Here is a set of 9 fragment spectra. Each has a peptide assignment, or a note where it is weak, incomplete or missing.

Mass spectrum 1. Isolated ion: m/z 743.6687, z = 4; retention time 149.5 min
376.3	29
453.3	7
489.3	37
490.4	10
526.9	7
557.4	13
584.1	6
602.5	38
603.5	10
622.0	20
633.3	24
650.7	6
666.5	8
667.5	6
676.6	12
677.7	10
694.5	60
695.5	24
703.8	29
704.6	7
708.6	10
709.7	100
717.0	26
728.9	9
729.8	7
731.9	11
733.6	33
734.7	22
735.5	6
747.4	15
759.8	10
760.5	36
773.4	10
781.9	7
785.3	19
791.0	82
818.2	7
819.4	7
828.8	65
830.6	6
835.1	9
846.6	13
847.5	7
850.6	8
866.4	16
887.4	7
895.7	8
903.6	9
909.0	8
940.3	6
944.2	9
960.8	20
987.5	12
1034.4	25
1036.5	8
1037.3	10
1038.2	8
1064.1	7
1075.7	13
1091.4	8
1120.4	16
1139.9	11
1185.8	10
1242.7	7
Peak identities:
376.3	y_1
709.7	y_14(3+)
1120.4	y_15(2+)
747.4	y_15(3+)
733.6	b_4
846.6	b_5
717.0	b_10(2+)
903.6	b_13(2+)
866.4	b_18(3+)
830.6	y_3-17
818.2	y_10-18(2+)
First choice: FK[+229.1629]LDLDFPNLPYLM[+15.9949]DGK[+229.1629]NK[+229.1629]
Estimated confidence: 0.75
Other contenders: [+229.1629]-M[+15.9949]SEVVINVDLTHIESRVSDIIK[+229.1629] (prob. 0.05)

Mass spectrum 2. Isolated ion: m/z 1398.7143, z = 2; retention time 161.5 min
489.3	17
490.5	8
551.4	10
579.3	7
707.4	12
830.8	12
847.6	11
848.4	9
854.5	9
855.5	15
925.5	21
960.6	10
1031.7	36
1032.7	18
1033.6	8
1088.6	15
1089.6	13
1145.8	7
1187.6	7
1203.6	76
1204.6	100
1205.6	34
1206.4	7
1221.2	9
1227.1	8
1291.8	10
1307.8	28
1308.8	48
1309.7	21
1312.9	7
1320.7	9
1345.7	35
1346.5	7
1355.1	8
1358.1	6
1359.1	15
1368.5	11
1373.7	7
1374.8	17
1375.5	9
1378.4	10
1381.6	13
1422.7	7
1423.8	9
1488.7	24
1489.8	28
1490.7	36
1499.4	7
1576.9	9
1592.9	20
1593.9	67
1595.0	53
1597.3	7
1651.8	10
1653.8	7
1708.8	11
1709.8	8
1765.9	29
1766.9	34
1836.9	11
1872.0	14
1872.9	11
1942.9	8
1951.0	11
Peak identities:
489.3	y_2
847.6	y_5
960.6	y_6
1031.7	y_7
1307.8	y_9
1422.7	y_10
1592.9	y_12
579.3	b_3
707.4	b_4
925.5	b_6
1088.6	b_7
1203.6	b_8
1373.7	b_10
1488.7	b_11
1651.8	b_12
551.4	a_3
1345.7	a_10
854.5	b_5 or y_13(2+)
1032.7	y_7+i
First choice: [+229.1629]-GYEQFAYDGLDYIALNEDLK[+229.1629] isolated at M+1
Estimated confidence: 0.65
Other contenders: [+229.1629]-GYEQFAYDGLDYIALN[+0.9840]EDLK[+229.1629] (prob. 0.35)

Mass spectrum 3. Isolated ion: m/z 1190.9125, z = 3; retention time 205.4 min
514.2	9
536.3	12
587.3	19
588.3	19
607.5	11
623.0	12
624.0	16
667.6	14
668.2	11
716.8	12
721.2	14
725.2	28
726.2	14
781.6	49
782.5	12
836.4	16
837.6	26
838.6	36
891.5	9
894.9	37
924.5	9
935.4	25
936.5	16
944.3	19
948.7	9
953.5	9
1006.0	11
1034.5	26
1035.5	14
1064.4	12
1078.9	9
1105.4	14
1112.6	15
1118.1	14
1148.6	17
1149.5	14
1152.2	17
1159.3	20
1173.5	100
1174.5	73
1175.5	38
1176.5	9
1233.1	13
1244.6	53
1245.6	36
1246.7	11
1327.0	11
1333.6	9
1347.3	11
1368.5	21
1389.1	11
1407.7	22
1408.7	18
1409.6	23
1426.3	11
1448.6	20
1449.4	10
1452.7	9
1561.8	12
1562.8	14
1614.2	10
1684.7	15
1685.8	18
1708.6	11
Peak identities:
536.3	y_2
1173.5	y_7
587.3	y_7(2+)
1244.6	y_8
1407.7	y_9
948.7	y_13(2+)
721.2	b_4
836.4	b_5
935.4	b_6
1034.5	b_7
1148.6	b_8
1333.6	b_10
1448.6	b_11
1561.8	b_12
781.6	b_12(2+)
894.9	b_14(2+)
944.3	b_15(2+)
588.3	b_3-18
936.5	b_6+i
1035.5	b_7+i
1149.5	b_8+i
1174.5	y_7+i
1245.6	y_8+i
1408.7	y_9+i
1562.8	b_12+i
First choice: [+229.1629]-DNFDDVVNNADIILVEFYAPWC[+57.0215]GHC[+57.0215]K[+229.1629] isolated at M+1
Estimated confidence: 0.85
Modifications: a TMT 6/10/11-plex tag on the N-terminus, carbamidomethylation on C22, carbamidomethylation on C25 and a TMT 6/10/11-plex tag on K26
Species: Mus musculus

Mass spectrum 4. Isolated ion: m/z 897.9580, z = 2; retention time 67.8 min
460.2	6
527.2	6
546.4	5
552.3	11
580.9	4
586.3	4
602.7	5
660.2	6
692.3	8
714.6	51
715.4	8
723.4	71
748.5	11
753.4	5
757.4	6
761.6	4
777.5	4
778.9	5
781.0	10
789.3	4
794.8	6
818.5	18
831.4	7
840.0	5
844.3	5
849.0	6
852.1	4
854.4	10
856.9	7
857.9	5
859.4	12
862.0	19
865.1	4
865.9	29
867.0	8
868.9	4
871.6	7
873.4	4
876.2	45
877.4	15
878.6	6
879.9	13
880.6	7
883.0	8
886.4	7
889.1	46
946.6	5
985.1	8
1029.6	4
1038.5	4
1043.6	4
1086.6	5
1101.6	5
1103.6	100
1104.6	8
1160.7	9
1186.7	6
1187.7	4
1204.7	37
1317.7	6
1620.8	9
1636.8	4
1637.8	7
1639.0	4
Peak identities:
748.5	y_4
1103.6	y_7
552.3	y_7(2+)
1204.7	y_8
1317.7	y_9
723.4	y_10(2+)
781.0	y_11(2+)
854.4	y_12(2+)
692.3	b_6
789.3	b_7
1620.8	b_12
859.4	y_5-18
1086.6	y_7-17
1186.7	y_8-18
714.6	y_10-18(2+)
460.2	b_4-18
889.1	p-18(2+)
1104.6	y_7+i
First choice: SFDQLTPEESK[+229.1629]ER
Estimated confidence: 0.99
Modifications: a TMT 6/10/11-plex tag on K11
Species: Mus musculus

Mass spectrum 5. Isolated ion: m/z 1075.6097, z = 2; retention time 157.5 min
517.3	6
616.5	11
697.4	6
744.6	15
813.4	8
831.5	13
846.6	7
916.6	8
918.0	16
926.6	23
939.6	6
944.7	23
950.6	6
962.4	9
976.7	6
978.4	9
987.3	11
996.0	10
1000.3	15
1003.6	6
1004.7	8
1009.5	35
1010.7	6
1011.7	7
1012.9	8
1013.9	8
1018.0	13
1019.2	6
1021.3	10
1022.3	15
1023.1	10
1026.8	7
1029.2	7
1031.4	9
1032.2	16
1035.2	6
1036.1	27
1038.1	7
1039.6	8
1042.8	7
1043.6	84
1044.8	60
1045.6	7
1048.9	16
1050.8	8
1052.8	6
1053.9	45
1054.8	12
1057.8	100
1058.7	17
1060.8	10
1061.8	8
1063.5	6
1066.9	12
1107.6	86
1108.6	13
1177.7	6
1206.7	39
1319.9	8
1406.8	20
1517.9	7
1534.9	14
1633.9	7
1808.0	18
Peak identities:
697.4	y_6
939.6	y_8
1107.6	y_10
1206.7	y_11
1319.9	y_12
1406.8	y_13
1534.9	y_14
1633.9	y_15
1808.0	y_17
517.3	b_3
616.5	b_4
744.6	b_5
831.5	b_6
944.7	b_7
1043.6	b_8
1517.9	y_14-17
813.4	b_6-18
926.6	b_7-18
916.6	a_7
1066.9	p-18(2+)
1044.8	b_8+i
1108.6	y_10+i
First choice: [+229.1629]-ISSVQSIVPALEIANAH[+15.9949]R
Estimated confidence: 0.65

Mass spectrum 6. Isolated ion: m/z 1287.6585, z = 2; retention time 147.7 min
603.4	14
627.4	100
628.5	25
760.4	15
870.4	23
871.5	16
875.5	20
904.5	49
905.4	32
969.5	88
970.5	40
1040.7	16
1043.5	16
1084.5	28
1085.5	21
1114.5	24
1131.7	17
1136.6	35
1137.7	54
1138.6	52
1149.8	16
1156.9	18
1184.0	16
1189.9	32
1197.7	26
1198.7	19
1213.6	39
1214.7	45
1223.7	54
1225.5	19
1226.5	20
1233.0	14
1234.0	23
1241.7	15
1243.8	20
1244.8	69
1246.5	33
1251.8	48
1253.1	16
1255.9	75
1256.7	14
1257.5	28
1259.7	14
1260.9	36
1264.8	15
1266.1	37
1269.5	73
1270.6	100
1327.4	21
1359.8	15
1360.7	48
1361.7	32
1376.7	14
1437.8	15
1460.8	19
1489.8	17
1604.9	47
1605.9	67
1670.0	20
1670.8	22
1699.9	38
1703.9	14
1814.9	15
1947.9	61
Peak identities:
627.4	y_6
870.4	y_9
969.5	y_10
1084.5	y_11
1197.7	y_12
1360.7	y_13
1670.0	y_16
904.5	b_8
1114.5	b_10
1213.6	b_11
1376.7	b_12
1489.8	b_13
1604.9	b_14
1703.9	b_15
1814.9	b_17-17
628.5	y_6+i
871.5	y_9+i
905.4	b_8+i
970.5	y_10+i
1085.5	y_11+i
1198.7	y_12+i
1361.7	y_13+i
1670.8	y_16+i
First choice: [+229.1629]-GANSSSGNPLVYLDVGADGQPLGR isolated at M+1
Estimated confidence: 0.45

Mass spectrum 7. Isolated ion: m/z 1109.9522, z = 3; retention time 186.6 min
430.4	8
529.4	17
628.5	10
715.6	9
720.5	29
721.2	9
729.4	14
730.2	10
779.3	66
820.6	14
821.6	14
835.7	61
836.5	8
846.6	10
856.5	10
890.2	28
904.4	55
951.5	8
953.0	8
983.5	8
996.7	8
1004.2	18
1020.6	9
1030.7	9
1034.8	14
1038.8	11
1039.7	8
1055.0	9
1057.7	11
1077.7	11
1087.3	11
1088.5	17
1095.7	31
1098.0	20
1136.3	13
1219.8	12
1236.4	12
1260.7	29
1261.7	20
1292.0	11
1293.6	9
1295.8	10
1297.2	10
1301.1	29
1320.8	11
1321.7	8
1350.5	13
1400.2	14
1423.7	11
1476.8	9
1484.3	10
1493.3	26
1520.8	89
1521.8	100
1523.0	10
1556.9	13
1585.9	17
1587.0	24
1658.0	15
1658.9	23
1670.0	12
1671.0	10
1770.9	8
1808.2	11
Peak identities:
720.5	y_4
821.6	y_5
1260.7	y_9
1423.7	y_10
1520.8	y_11
1658.0	y_12
1770.9	y_13
1004.2	y_15(2+)
1055.0	y_16(2+)
1136.3	y_17(2+)
1236.4	y_19(2+)
1301.1	y_20(2+)
1350.5	y_21(2+)
1400.2	y_22(2+)
430.4	b_2
529.4	b_3
628.5	b_4
856.5	b_6
1219.8	b_9
1320.8	b_10
1556.9	b_12
779.3	b_12(2+)
1670.0	b_13
835.7	b_13(2+)
904.4	b_14(2+)
953.0	b_15(2+)
836.5	b_20(3+)
820.6	y_12-18(2+)
1038.8	b_8-18
1039.7	b_8-18+i
1261.7	y_9+i
1321.7	b_10+i
1521.8	y_11+i
1671.0	b_13+i
First choice: [+229.1629]-ISVVVETVYTHVLHPYPTQITQSEK[+229.1629] isolated at M+1
Estimated confidence: 0.99
Modifications: a TMT 6/10/11-plex tag on the N-terminus and a TMT 6/10/11-plex tag on K25
Species: Mus musculus

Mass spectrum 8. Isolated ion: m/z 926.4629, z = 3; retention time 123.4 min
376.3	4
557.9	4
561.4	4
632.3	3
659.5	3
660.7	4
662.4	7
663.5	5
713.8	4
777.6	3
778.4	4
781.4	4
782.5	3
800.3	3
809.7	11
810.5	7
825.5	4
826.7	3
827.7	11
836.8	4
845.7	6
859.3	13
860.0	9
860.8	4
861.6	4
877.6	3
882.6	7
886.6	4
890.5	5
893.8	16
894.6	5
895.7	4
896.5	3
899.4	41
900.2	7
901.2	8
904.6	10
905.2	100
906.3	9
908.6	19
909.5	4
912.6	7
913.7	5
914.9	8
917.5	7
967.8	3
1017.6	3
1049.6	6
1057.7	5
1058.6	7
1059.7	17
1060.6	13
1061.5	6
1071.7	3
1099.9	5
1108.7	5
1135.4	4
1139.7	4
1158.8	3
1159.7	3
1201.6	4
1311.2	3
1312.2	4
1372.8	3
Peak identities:
376.3	y_1
1139.7	y_18(2+)
809.7	b_13(2+)
859.3	b_14(2+)
First choice: [+229.1629]-VGIFNC[+57.0215]HGM[+15.9949]GGNQVFSYTADK[+229.1629] isolated at M+1
Estimated confidence: 0.45
Other contenders: [+229.1629]-VGIFNC[+57.0215]HGM[+15.9949]GGN[+0.9840]QVFSYTADK[+229.1629] (prob. 0.15); [+229.1629]-VGIFN[+0.9840]C[+57.0215]HGM[+15.9949]GGNQVFSYTADK[+229.1629] (prob. 0.10)

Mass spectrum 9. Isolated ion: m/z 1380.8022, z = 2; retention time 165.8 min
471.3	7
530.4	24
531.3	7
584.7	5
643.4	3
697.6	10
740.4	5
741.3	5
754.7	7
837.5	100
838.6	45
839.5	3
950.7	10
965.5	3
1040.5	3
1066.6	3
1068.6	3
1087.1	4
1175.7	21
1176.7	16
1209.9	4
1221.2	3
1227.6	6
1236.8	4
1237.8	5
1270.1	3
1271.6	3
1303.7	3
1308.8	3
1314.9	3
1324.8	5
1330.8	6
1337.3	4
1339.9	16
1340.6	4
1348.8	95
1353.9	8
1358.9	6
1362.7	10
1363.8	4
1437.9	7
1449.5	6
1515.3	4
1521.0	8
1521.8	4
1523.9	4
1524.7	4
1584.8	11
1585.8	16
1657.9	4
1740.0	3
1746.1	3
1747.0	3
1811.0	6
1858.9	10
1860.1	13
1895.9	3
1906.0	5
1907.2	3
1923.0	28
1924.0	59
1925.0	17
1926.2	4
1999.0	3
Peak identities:
530.4	y_3
643.4	y_4
740.4	y_5
837.5	y_6
950.7	y_7
1175.7	y_10
1523.9	y_14
471.3	b_2
697.6	b_4
965.5	b_7
1066.6	b_8
1236.8	b_10
1437.9	b_13
1584.8	b_14
1923.0	b_18
1906.0	b_18-17
1362.7	b_12-18 or y_12-17
531.3	y_3+i
838.6	y_6+i
1176.7	y_10+i
1524.7	y_14+i
1907.2	b_18-17+i
First choice: [+229.1629]-QILLGPNTGLSGGM[+15.9949]PGALPPLPGK[+229.1629] isolated at M+1
Estimated confidence: 0.98
Modifications: a TMT 6/10/11-plex tag on the N-terminus, oxidation on M14 and a TMT 6/10/11-plex tag on K24
Species: Mus musculus

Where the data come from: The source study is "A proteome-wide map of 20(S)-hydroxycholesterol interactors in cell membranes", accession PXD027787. The sample under study is from Mus musculus. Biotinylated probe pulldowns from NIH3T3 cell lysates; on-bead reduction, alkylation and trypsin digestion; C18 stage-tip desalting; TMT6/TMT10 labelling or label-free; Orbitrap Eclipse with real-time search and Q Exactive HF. Sample conditions: strain: NIH3T3; material: cell lysate; extract: biotinylated 20(S)-hydroxycholesterol probe pulldown; method: TMT6plex labelling, real-time search. Enzymatic digestion was performed using trypsin. The method of fragmentation was CID. Low-resolution MS/MS; allow 0.5 m/z on fragment masses.